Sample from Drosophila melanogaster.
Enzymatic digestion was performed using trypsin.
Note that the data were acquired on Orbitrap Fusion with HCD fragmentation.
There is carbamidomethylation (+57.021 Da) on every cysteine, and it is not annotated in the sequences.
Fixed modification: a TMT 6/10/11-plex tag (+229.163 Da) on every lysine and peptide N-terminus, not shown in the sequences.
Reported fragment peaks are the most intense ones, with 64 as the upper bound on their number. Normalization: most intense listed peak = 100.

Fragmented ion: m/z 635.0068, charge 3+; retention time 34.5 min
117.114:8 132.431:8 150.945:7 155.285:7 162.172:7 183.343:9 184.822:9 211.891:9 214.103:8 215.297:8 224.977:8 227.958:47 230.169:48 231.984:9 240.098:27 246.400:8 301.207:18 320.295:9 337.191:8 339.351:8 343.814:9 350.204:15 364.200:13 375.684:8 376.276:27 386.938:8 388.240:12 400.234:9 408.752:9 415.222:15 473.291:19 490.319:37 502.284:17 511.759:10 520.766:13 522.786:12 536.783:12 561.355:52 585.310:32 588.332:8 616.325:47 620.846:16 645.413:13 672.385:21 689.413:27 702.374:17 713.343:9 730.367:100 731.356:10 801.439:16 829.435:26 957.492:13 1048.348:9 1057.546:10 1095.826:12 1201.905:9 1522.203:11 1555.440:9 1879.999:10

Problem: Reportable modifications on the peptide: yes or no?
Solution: No, none to report.

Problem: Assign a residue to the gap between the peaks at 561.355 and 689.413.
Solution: gap=128.058; residue=glutamine (Q); residue mass=128.059

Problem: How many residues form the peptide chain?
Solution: The peptide is 13 residues long.

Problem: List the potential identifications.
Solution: ASNNNVQEQQANK
P(correct): 99%
Next best: none close

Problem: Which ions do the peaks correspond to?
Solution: 230.169 -> whole tag, 301.207 -> b1, 376.276 -> y1, 388.240 -> b2, 473.291 -> y2-NH3, 490.319 -> y2, 502.284 -> b3, 561.355 -> y3, 588.332 -> a4, 616.325 -> b4, 672.385 -> y4-NH3, 689.413 -> y4, 702.374 -> a5, 713.343 -> b5-NH3, 730.367 -> b5, 801.439 -> a6, 829.435 -> b6, 957.492 -> b7, 1057.546 -> y7-NH3

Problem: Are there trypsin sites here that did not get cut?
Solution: None.